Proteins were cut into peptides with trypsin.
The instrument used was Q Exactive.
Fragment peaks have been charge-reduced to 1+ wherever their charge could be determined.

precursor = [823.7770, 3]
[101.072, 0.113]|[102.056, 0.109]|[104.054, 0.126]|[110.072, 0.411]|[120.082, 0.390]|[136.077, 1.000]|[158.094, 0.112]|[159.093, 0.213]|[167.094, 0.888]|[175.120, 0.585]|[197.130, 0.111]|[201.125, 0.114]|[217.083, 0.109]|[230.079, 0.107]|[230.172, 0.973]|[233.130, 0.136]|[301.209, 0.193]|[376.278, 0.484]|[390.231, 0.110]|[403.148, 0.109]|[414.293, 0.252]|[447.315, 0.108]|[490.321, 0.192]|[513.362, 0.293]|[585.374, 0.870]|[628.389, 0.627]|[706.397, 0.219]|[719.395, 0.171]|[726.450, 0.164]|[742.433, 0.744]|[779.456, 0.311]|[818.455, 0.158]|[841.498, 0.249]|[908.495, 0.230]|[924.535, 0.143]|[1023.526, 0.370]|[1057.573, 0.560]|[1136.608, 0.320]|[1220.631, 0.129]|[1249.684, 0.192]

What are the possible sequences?
(tmt)-ALVDNVTDYLLDEH(cam)PTLVR
Estimated probability: 90%

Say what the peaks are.
immonium E 102.056
immonium H 110.072
immonium Y 136.077
y1-NH3 158.094
y1 175.120
int(VT) 201.125
int(TD) 217.083
int(DN) 230.079
cleaved tag 230.172
b1 301.209
y6 2+ 390.231
b2 414.293
b3 513.362
y5 585.374
b4 628.389
b5 742.433
y6 779.456
b6 841.498
y7 908.495
b7-H2O 924.535
y8 1023.526
b8 1057.573
y9 1136.608
b9 1220.631
y10 1249.684